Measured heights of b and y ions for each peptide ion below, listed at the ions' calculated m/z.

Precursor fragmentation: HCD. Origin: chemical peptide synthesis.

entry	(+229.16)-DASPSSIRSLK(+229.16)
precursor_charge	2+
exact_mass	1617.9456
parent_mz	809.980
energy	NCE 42
m/z                  RelativeIntensity    assignment
345.197              100                  b1
376.276              62                   y1
416.234              55                   b2
489.360              22                   y2
503.266              63                   b3
522.288              13                   b8²⁺
558.851              17                   y8²⁺
576.392              51                   y3
602.367              8                    y9²⁺
622.346              4                    b10²⁺
637.885              62                   y10²⁺
687.351              13                   b5
774.383              20                   b6
887.467              16                   b7
1019.641             7                    y7
1043.568             8                    b8
1116.694             35                   y8
1203.726             16                   y9
1274.763             42                   y10

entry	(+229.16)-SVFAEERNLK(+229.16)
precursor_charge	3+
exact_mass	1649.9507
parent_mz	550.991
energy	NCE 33
m/z                  RelativeIntensity    assignment
317.202              4                    b1
376.276              17                   y1
380.256              18                   y4²⁺
416.271              7                    b2
444.777              100                  y5²⁺
489.360              8                    y2
509.298              1                    y6²⁺
524.785              11                   b7²⁺
544.817              2                    y7²⁺
563.339              9                    b3
581.806              5                    b8²⁺
603.403              11                   y3
618.351              4                    y8²⁺
634.376              11                   b4
638.348              2                    b9²⁺
667.885              3                    y9²⁺
763.419              25                   b5
892.461              4                    b6

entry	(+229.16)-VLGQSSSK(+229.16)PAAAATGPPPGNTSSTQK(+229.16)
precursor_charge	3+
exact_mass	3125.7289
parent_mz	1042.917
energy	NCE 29
m/z                  RelativeIntensity    assignment
329.239              20                   b1
376.276              13                   y1
442.323              11                   b2
499.344              5                    b3
504.334              7                    y2
574.809              6                    y9²⁺
605.382              7                    y3
627.403              7                    b4
671.862              79                   y11²⁺
692.414              8                    y4
700.373              14                   y12²⁺
707.427              16                   b10²⁺
714.435              5                    b5
742.945              31                   b11²⁺
750.896              3                    y13²⁺
778.464              40                   b12²⁺
779.446              17                   y5
786.415              2                    y14²⁺
801.467              3                    b6
813.983              48                   b13²⁺
864.506              46                   b14²⁺
880.494              13                   y6
888.499              3                    b7
893.017              100                  b15²⁺
941.544              25                   b16²⁺
990.070              3                    b17²⁺
994.537              7                    y7
1051.558             7                    y8
1067.107             1                    b19²⁺
1120.126             3                    y19²⁺
1124.129             6                    b20²⁺
1148.611             34                   y9
1163.642             3                    y20²⁺
1174.652             5                    b21²⁺
1207.158             2                    y21²⁺
1218.168             2                    b22²⁺
1245.664             59                   y10
1250.674             5                    y22²⁺
1312.208             2                    b24²⁺
1314.703             2                    y23²⁺
1342.716             41                   y11
1343.214             8                    y24²⁺
1376.238             2                    b25²⁺
1399.738             45                   y12
1413.847             3                    b10
1500.786             17                   y13
1555.921             7                    b12
1571.823             8                    y14
1626.958             8                    b13
1642.860             7                    y15
1713.897             2                    y16
1728.006             9                    b14
1785.027             20                   b15
1881.987             6                    y18

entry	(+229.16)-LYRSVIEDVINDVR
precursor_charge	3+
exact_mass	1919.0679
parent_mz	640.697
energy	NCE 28
m/z                  RelativeIntensity    assignment
175.119              5                    y1
274.187              100                  y2
331.713              2                    b3²⁺
481.305              1                    b6²⁺
545.827              4                    b7²⁺
603.340              17                   b8²⁺
616.341              1                    y5
652.874              5                    b9²⁺
709.416              5                    b10²⁺
715.410              4                    y6
766.438              1                    b11²⁺
823.951              95                   b12²⁺
830.437              1                    y7
873.485              2                    b13²⁺

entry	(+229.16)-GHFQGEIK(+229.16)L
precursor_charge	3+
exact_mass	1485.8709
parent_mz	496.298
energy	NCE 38
m/z                  RelativeIntensity    assignment
132.102              3                    y1
212.629              13                   b2²⁺
286.163              6                    b3²⁺
287.192              11                   b1
350.192              24                   b4²⁺
378.703              21                   b5²⁺
424.251              100                  b2
443.224              15                   b6²⁺
489.360              49                   y2
571.319              31                   b3
602.444              22                   y3
699.378              3                    b4
731.486              7                    y4
756.399              2                    b5
788.508              31                   y5
885.442              5                    b6
916.567              3                    y6

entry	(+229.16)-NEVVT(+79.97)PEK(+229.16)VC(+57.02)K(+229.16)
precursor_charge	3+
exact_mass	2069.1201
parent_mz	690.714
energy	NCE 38
m/z                  RelativeIntensity    assignment
344.213              12                   b1
376.276              10                   y1
473.256              28                   b2
496.820              16                   y4²⁺
536.306              11                   y2
561.341              2                    y5²⁺
572.324              21                   b3
609.868              100                  y6²⁺
635.375              8                    y3
671.393              11                   b4
718.384              1                    b8²⁺
1218.728             2                    y6